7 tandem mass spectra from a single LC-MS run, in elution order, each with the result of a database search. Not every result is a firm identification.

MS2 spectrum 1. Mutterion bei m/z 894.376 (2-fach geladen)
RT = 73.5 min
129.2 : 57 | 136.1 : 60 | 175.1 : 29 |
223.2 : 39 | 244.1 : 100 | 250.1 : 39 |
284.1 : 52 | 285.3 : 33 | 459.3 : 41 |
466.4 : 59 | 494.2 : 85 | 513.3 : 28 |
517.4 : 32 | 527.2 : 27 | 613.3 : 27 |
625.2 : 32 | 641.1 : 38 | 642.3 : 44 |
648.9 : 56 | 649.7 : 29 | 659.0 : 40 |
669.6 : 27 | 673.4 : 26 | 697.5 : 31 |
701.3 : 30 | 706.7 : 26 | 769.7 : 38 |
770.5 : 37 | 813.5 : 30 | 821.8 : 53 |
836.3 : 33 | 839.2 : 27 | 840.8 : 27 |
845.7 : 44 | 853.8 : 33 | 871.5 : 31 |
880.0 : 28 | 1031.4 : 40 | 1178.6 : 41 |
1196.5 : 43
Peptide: DQLHFETSSYS(ph)EHK
Reliability: 40%
Other possibilities: DQLHFETSS(ph)YSEHK (25%); DQLHFETS(ph)SYSEHK (20%)
These differ only in where the modification sits.
Organism: Saccharomyces cerevisiae
Marked peaks (first sequence):
129.2 : 57 <y1-H2O> | 136.1 : 60 <Imm-Y> | 175.1 : 29 <n/a> |
223.2 : 39 <n/a> | 244.1 : 100 <b2> | 250.1 : 39 <n/a> |
284.1 : 52 <y2> | 285.3 : 33 <n/a> | 459.3 : 41 <y7^2+> |
466.4 : 59 <n/a> | 494.2 : 85 <b4> | 513.3 : 28 <n/a> |
517.4 : 32 <n/a> | 527.2 : 27 <n/a> | 613.3 : 27 <a5> |
625.2 : 32 <n/a> | 641.1 : 38 <b5> | 642.3 : 44 <n/a> |
648.9 : 56 <n/a> | 649.7 : 29 <n/a> | 659.0 : 40 <n/a> |
669.6 : 27 <n/a> | 673.4 : 26 <n/a> | 697.5 : 31 <n/a> |
701.3 : 30 <n/a> | 706.7 : 26 <n/a> | 769.7 : 38 <n/a> |
770.5 : 37 <n/a> | 813.5 : 30 <n/a> | 821.8 : 53 <n/a> |
836.3 : 33 <n/a> | 839.2 : 27 <n/a> | 840.8 : 27 <n/a> |
845.7 : 44 <parent-H3PO4^2+> | 853.8 : 33 <n/a> | 871.5 : 31 <b7> |
880.0 : 28 <n/a> | 1031.4 : 40 <n/a> | 1178.6 : 41 <n/a> |
1196.5 : 43 <y10-H3PO4>

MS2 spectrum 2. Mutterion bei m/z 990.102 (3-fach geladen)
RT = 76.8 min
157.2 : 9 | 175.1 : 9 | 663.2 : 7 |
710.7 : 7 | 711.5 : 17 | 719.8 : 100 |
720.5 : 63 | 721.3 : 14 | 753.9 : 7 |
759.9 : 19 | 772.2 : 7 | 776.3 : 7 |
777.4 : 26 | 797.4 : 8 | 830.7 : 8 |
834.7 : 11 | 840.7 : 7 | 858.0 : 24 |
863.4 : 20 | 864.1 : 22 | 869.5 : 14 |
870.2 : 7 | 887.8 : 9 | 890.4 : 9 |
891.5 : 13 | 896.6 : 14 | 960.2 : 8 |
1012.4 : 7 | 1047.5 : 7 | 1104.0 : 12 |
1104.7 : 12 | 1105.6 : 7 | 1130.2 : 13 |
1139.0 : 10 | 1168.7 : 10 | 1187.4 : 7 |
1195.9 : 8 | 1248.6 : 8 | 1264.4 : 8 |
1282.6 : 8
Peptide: LAPTNS(ph)GGS(ph)GGKLDDPSGASSYYASHRR
Reliability: 50%
Other possibilities: LAPT(ph)NSGGS(ph)GGKLDDPSGASSYYASHRR (30%); LAPT(ph)NS(ph)GGSGGKLDDPSGASSYYASHRR (10%)
These differ only in where the modification sits.
Organism: Saccharomyces cerevisiae
Marked peaks (first sequence):
157.2 : 9 <a2 or y1-H2O> | 175.1 : 9 <y1> | 663.2 : 7 <n/a> |
710.7 : 7 <n/a> | 711.5 : 17 <n/a> | 719.8 : 100 <y13^2+> |
720.5 : 63 <n/a> | 721.3 : 14 <n/a> | 753.9 : 7 <n/a> |
759.9 : 19 <n/a> | 772.2 : 7 <n/a> | 776.3 : 7 <n/a> |
777.4 : 26 <y14^2+> | 797.4 : 8 <n/a> | 830.7 : 8 <n/a> |
834.7 : 11 <y15^2+> | 840.7 : 7 <n/a> | 858.0 : 24 <b17^2+> |
863.4 : 20 <n/a> | 864.1 : 22 <n/a> | 869.5 : 14 <n/a> |
870.2 : 7 <n/a> | 887.8 : 9 <n/a> | 890.4 : 9 <n/a> |
891.5 : 13 <y16^2+> | 896.6 : 14 <y25^3+> | 960.2 : 8 <b21-H3PO4^2+> |
1012.4 : 7 <y19^2+> | 1047.5 : 7 <n/a> | 1104.0 : 12 <y22-H3PO4^2+> |
1104.7 : 12 <n/a> | 1105.6 : 7 <n/a> | 1130.2 : 13 <n/a> |
1139.0 : 10 <n/a> | 1168.7 : 10 <n/a> | 1187.4 : 7 <b12> |
1195.9 : 8 <n/a> | 1248.6 : 8 <n/a> | 1264.4 : 8 <n/a> |
1282.6 : 8 <b13-H2O>

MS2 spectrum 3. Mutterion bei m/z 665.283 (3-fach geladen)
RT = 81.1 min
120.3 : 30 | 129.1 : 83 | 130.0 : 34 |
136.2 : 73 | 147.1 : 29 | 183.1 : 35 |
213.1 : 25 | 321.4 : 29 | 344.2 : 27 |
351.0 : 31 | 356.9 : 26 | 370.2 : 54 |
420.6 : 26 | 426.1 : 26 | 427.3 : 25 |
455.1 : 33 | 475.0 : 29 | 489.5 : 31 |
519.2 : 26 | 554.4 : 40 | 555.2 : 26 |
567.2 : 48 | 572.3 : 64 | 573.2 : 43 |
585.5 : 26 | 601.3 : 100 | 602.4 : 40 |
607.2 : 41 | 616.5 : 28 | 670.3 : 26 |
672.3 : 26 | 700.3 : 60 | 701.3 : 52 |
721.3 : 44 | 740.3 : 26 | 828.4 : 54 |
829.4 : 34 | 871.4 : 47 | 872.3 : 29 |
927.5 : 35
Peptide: KEEDVVQVTES(ph)PSSGS(ph)R
Reliability: 45%
Other possibilities: KEEDVVQVTES(ph)PSS(ph)GSR (20%); KEEDVVQVTES(ph)PS(ph)SGSR (10%); KEEDVVQVT(ph)ESPSSGS(ph)R (5%)
These differ only in where the modification sits.
Organism: Saccharomyces cerevisiae
Marked peaks (first sequence):
120.3 : 30 <n/a> | 129.1 : 83 <n/a> | 130.0 : 34 <n/a> |
136.2 : 73 <n/a> | 147.1 : 29 <n/a> | 183.1 : 35 <n/a> |
213.1 : 25 <n/a> | 321.4 : 29 <n/a> | 344.2 : 27 <n/a> |
351.0 : 31 <n/a> | 356.9 : 26 <n/a> | 370.2 : 54 <n/a> |
420.6 : 26 <n/a> | 426.1 : 26 <n/a> | 427.3 : 25 <n/a> |
455.1 : 33 <n/a> | 475.0 : 29 <n/a> | 489.5 : 31 <n/a> |
519.2 : 26 <n/a> | 554.4 : 40 <n/a> | 555.2 : 26 <n/a> |
567.2 : 48 <n/a> | 572.3 : 64 <y6-H3PO4> | 573.2 : 43 <y5> |
585.5 : 26 <n/a> | 601.3 : 100 <b5> | 602.4 : 40 <b5 isotope> |
607.2 : 41 <n/a> | 616.5 : 28 <n/a> | 670.3 : 26 <y6> |
672.3 : 26 <a6> | 700.3 : 60 <b6> | 701.3 : 52 <n/a> |
721.3 : 44 <n/a> | 740.3 : 26 <n/a> | 828.4 : 54 <b7> |
829.4 : 34 <b7 isotope> | 871.4 : 47 <n/a> | 872.3 : 29 <n/a> |
927.5 : 35 <b8>

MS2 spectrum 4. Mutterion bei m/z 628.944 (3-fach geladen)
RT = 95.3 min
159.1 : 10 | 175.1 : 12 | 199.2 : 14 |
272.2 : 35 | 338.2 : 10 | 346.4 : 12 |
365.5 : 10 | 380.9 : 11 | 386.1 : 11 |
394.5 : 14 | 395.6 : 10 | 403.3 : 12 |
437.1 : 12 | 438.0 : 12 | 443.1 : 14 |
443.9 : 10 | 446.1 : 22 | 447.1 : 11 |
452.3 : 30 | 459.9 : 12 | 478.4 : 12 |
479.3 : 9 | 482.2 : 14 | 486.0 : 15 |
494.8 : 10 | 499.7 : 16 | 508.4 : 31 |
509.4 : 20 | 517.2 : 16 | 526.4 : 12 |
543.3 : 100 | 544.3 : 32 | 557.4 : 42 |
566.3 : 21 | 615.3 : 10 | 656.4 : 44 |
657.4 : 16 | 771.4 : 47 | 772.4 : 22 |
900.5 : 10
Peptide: DRS(ph)HGSS(ph)NIDLPASLR
Reliability: 35%
Other possibilities: DRSHGS(ph)S(ph)NIDLPASLR (30%); DRS(ph)HGS(ph)SNIDLPASLR (30%)
These differ only in where the modification sits.
Organism: Saccharomyces cerevisiae
Marked peaks (first sequence):
159.1 : 10 <n/a> | 175.1 : 12 <y1> | 199.2 : 14 <n/a> |
272.2 : 35 <b2> | 338.2 : 10 <n/a> | 346.4 : 12 <n/a> |
365.5 : 10 <n/a> | 380.9 : 11 <n/a> | 386.1 : 11 <n/a> |
394.5 : 14 <n/a> | 395.6 : 10 <n/a> | 403.3 : 12 <n/a> |
437.1 : 12 <n/a> | 438.0 : 12 <n/a> | 443.1 : 14 <n/a> |
443.9 : 10 <n/a> | 446.1 : 22 <n/a> | 447.1 : 11 <n/a> |
452.3 : 30 <b8-H3PO4^2+> | 459.9 : 12 <n/a> | 478.4 : 12 <n/a> |
479.3 : 9 <n/a> | 482.2 : 14 <n/a> | 486.0 : 15 <n/a> |
494.8 : 10 <n/a> | 499.7 : 16 <y9^2+> | 508.4 : 31 <n/a> |
509.4 : 20 <n/a> | 517.2 : 16 <n/a> | 526.4 : 12 <n/a> |
543.3 : 100 <y5> | 544.3 : 32 <y5 isotope> | 557.4 : 42 <b9^2+> |
566.3 : 21 <b10-H3PO4^2+> | 615.3 : 10 <b10^2+> | 656.4 : 44 <y6> |
657.4 : 16 <y6 isotope> | 771.4 : 47 <y7> | 772.4 : 22 <y7 isotope> |
900.5 : 10 <n/a>

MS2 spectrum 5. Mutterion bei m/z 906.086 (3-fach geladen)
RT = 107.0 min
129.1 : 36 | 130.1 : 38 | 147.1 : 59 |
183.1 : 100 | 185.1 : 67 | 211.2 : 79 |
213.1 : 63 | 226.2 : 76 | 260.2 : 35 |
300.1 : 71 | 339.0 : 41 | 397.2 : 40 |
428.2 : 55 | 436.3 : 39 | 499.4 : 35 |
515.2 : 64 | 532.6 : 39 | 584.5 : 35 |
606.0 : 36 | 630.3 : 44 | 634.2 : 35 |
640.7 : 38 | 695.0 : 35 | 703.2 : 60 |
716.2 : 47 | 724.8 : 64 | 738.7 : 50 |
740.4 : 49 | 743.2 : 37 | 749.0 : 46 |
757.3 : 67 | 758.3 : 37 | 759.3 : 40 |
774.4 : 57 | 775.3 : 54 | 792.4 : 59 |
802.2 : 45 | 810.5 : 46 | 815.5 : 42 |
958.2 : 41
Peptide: QDSNSPQPIVSPDSSSSLSSTTS(ph)SLK
Reliability: 15%
Other possibilities: QDSNSPQPIVSPDSSSSLSSTTSS(ph)LK (10%); QDSNSPQPIVS(ph)PDSSSSLSSTTSSLK (10%); QDSNSPQPIVSPDSSSSLSSTT(ph)SSLK (5%)
These differ only in where the modification sits.
Marked peaks (first sequence):
129.1 : 36 <y1-H2O> | 130.1 : 38 <n/a> | 147.1 : 59 <y1> |
183.1 : 100 <n/a> | 185.1 : 67 <n/a> | 211.2 : 79 <n/a> |
213.1 : 63 <n/a> | 226.2 : 76 <n/a> | 260.2 : 35 <y2> |
300.1 : 71 <n/a> | 339.0 : 41 <n/a> | 397.2 : 40 <n/a> |
428.2 : 55 <n/a> | 436.3 : 39 <n/a> | 499.4 : 35 <n/a> |
515.2 : 64 <n/a> | 532.6 : 39 <n/a> | 584.5 : 35 <n/a> |
606.0 : 36 <n/a> | 630.3 : 44 <n/a> | 634.2 : 35 <n/a> |
640.7 : 38 <n/a> | 695.0 : 35 <n/a> | 703.2 : 60 <n/a> |
716.2 : 47 <y6> | 724.8 : 64 <n/a> | 738.7 : 50 <n/a> |
740.4 : 49 <n/a> | 743.2 : 37 <n/a> | 749.0 : 46 <n/a> |
757.3 : 67 <b7> | 758.3 : 37 <b7 isotope> | 759.3 : 40 <n/a> |
774.4 : 57 <n/a> | 775.3 : 54 <n/a> | 792.4 : 59 <y8-H3PO4> |
802.2 : 45 <n/a> | 810.5 : 46 <n/a> | 815.5 : 42 <n/a> |
958.2 : 41 <n/a>

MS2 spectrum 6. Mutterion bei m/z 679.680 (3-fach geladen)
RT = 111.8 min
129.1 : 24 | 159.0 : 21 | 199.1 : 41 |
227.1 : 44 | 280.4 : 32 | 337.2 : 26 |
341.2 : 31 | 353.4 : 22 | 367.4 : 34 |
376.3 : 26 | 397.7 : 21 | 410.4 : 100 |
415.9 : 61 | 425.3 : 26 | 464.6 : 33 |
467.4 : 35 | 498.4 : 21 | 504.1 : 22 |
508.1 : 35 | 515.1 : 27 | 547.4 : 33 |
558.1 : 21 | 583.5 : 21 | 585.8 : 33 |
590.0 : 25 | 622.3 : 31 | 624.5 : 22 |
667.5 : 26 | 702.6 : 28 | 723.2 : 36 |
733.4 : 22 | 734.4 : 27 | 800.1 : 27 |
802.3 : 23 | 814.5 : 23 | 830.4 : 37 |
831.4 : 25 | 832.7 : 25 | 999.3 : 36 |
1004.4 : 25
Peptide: SPNDSLHSISAPPLIPS(ph)PK
Reliability: 90%
Molecular formula: C87H142N23O31P
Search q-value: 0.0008
Organism: Saccharomyces cerevisiae
Marked peaks:
129.1 : 24 <y1-H2O> | 159.0 : 21 <n/a> | 199.1 : 41 <n/a> |
227.1 : 44 <n/a> | 280.4 : 32 <n/a> | 337.2 : 26 <n/a> |
341.2 : 31 <n/a> | 353.4 : 22 <n/a> | 367.4 : 34 <n/a> |
376.3 : 26 <b7^2+> | 397.7 : 21 <n/a> | 410.4 : 100 <n/a> |
415.9 : 61 <n/a> | 425.3 : 26 <n/a> | 464.6 : 33 <y8^2+> |
467.4 : 35 <b9-H2O^2+> | 498.4 : 21 <n/a> | 504.1 : 22 <n/a> |
508.1 : 35 <y4> | 515.1 : 27 <n/a> | 547.4 : 33 <n/a> |
558.1 : 21 <n/a> | 583.5 : 21 <n/a> | 585.8 : 33 <n/a> |
590.0 : 25 <n/a> | 622.3 : 31 <n/a> | 624.5 : 22 <n/a> |
667.5 : 26 <n/a> | 702.6 : 28 <n/a> | 723.2 : 36 <n/a> |
733.4 : 22 <y7-H3PO4> | 734.4 : 27 <y6> | 800.1 : 27 <n/a> |
802.3 : 23 <n/a> | 814.5 : 23 <n/a> | 830.4 : 37 <y8-H3PO4> |
831.4 : 25 <n/a> | 832.7 : 25 <n/a> | 999.3 : 36 <y9> |
1004.4 : 25 <n/a>

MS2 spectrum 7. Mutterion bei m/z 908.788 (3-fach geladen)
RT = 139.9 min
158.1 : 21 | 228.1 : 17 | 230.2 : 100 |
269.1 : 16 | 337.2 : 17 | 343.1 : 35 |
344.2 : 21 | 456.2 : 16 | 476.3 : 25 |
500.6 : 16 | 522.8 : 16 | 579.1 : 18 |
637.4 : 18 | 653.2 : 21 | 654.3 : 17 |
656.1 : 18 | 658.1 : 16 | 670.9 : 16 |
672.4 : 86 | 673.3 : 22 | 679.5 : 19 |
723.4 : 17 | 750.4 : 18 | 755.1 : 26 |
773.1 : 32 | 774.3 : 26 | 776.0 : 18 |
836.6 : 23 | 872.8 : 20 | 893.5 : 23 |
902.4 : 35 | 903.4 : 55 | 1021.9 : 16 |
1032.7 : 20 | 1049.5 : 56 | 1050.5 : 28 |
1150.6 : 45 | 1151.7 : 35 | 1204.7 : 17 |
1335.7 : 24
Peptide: TQIINS(ph)PEQNALNATFETPVTLSR
Reliability: 90%
Molecular formula: C114H187N32O43P
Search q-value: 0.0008
Organism: Saccharomyces cerevisiae
Marked peaks:
158.1 : 21 <y1-NH3> | 228.1 : 17 <n/a> | 230.2 : 100 <b2> |
269.1 : 16 <n/a> | 337.2 : 17 <n/a> | 343.1 : 35 <b3> |
344.2 : 21 <n/a> | 456.2 : 16 <b4> | 476.3 : 25 <y4> |
500.6 : 16 <n/a> | 522.8 : 16 <n/a> | 579.1 : 18 <n/a> |
637.4 : 18 <n/a> | 653.2 : 21 <n/a> | 654.3 : 17 <n/a> |
656.1 : 18 <n/a> | 658.1 : 16 <n/a> | 670.9 : 16 <n/a> |
672.4 : 86 <y6> | 673.3 : 22 <y6 isotope> | 679.5 : 19 <n/a> |
723.4 : 17 <n/a> | 750.4 : 18 <n/a> | 755.1 : 26 <n/a> |
773.1 : 32 <y7> | 774.3 : 26 <n/a> | 776.0 : 18 <n/a> |
836.6 : 23 <n/a> | 872.8 : 20 <n/a> | 893.5 : 23 <n/a> |
902.4 : 35 <y8> | 903.4 : 55 <n/a> | 1021.9 : 16 <n/a> |
1032.7 : 20 <n/a> | 1049.5 : 56 <y9> | 1050.5 : 28 <y9 isotope> |
1150.6 : 45 <y10> | 1151.7 : 35 <y10 isotope> | 1204.7 : 17 <y11-NH3> |
1335.7 : 24 <y12>

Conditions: The sample derives from Saccharomyces cerevisiae. The peptides result from digestion with trypsin. Tandem mass spectra were obtained on Orbitrap Fusion Lumos. Expect fragment mass errors of up to 0.5 m/z.